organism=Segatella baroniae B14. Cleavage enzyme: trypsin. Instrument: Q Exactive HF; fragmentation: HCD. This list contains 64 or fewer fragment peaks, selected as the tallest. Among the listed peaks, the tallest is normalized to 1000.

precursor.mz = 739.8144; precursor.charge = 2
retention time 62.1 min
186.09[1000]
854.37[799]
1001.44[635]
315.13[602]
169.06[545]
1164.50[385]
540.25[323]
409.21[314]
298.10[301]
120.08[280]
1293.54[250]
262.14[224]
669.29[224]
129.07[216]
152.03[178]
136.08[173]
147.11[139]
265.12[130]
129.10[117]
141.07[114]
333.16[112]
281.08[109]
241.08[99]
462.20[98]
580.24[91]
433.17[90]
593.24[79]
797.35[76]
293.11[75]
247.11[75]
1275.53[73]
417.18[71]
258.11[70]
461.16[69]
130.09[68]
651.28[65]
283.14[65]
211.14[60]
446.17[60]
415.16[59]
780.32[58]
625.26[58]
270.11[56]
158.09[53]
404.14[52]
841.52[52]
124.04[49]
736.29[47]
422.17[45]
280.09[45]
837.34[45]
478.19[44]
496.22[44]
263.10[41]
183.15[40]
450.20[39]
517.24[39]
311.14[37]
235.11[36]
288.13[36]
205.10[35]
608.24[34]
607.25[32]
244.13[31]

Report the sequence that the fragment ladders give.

Precursor neutral mass is 1477.614 Da (m/z 739.8144, charge state 2+).

y-ion ladder, read starting at the C-terminus, from H2O plus a proton (19.018):
y1 147.11: +128.09 = K
y2 262.14: +115.03 = D
y3 409.21: +147.07 = F
y4 540.25: +131.04 = M
y5 669.29: +129.04 = E
y6 797.35: +128.06 = Q
y7 854.37: +57.02 = G
y8 1001.44: +147.07 = F
y9 1164.50: +163.06 = Y
y10 1293.54: +129.04 = E
Last y -> MH+ (whole peptide): 185.08 = a gap that may be A + N, or G + Q (this step gives no order)

Take a proton (1.007) as the start and read the b series from the N-terminus:
b2 186.09: +185.08 = a gap that may be A + N, or G + Q (this step gives no order)
b3 315.13: +129.04 = E
b4 478.19: +163.06 = Y
b5 625.26: +147.07 = F

So far the sequence reads <185.08>EYFGQEMFDK, with masses in place of the unread parts.

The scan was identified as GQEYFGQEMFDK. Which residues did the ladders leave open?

- GQ: calculated 185.080, observed 185.08
Peptide mass: 1477.618 Da (calculated).

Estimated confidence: firm, 99%
Ion assignments:
F immonium: 120.08
y1-H2O: 129.10
y1-NH3: 130.09
Y immonium: 136.08
y1: 147.11
a2: 158.09
b2-NH3: 169.06
b2: 186.09
int(FG): 205.10
int(FD-CO): 235.11
y2-H2O: 244.13
int(QE): 258.11
y2: 262.14
int(FD): 263.10
int(EY-CO): 265.12
int(YF-CO): 283.14
int(EY): 293.11
b3-NH3: 298.10
int(YF): 311.14
b3: 315.13
int(FGQ): 333.16
y3: 409.21
int(GQEM): 446.17
a4: 450.20
b4-NH3: 461.16
int(FGQE): 462.20
b4: 478.19
int(YFGQ): 496.22
y4: 540.25
b5-H2O: 607.25
b5-NH3: 608.24
b5: 625.26
y5-H2O: 651.28
y5: 669.29
y6-NH3: 780.32
y6: 797.35
y7-NH3: 837.34
y7: 854.37
y8: 1001.44
y9: 1164.50
y10-H2O: 1275.53
y10: 1293.54